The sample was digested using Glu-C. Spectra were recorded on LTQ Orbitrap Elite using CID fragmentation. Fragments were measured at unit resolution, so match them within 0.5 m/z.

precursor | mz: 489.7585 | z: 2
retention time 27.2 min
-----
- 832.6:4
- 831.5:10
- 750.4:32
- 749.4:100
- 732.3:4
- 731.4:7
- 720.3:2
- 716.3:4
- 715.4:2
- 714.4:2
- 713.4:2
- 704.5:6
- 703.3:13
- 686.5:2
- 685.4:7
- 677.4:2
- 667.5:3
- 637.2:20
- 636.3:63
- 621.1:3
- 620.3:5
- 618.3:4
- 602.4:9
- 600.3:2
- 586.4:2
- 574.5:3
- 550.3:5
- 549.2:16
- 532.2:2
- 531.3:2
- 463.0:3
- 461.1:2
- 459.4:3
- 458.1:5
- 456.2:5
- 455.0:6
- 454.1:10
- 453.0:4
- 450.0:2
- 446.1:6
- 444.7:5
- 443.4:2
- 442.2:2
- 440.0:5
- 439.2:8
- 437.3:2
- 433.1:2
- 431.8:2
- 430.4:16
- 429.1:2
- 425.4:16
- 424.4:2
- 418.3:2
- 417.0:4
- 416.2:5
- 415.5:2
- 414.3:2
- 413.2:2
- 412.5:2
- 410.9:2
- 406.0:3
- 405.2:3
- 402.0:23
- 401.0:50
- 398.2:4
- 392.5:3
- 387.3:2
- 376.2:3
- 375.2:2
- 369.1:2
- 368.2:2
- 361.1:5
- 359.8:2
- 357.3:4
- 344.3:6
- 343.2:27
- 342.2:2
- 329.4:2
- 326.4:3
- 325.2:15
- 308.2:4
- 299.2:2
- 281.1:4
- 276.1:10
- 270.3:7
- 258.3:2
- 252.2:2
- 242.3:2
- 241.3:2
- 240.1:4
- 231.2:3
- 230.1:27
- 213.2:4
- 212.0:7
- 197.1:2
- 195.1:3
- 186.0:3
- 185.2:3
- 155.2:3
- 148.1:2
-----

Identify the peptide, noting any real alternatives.
TKLSGSEKE - 99%

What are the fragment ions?
148.1 = y1 | 276.1 = y2 | 405.2 = y3 | 549.2 = y5 | 636.3 = y6 | 749.4 = y7 | 439.2 = y8++ | 230.1 = b2 | 343.2 = b3 | 703.3 = b7 | 831.5 = b8 | 618.3 = y6-H2O | 212.0 = b2-H2O | 325.2 = b3-H2O | 413.2 = b4-NH3 | 685.4 = b7-H2O | 430.4 = b4 or y8-H2O++ | 550.3 = y5 M+1 | 637.2 = y6 M+1 | 686.5 = b7-H2O M+1 | 704.5 = b7 M+1 | 750.4 = y7 M+1 | 832.6 = b8 M+1

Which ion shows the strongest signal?
The ion y7 accounts for m/z 749.4: the last 7 residues (LSGSEKE), charge 1+.

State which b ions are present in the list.
b2, b3, b7 and b8.

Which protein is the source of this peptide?
Ribosome biogenesis regulatory protein homolog (SPBC29A3.16, O59678), residues 29 to 37.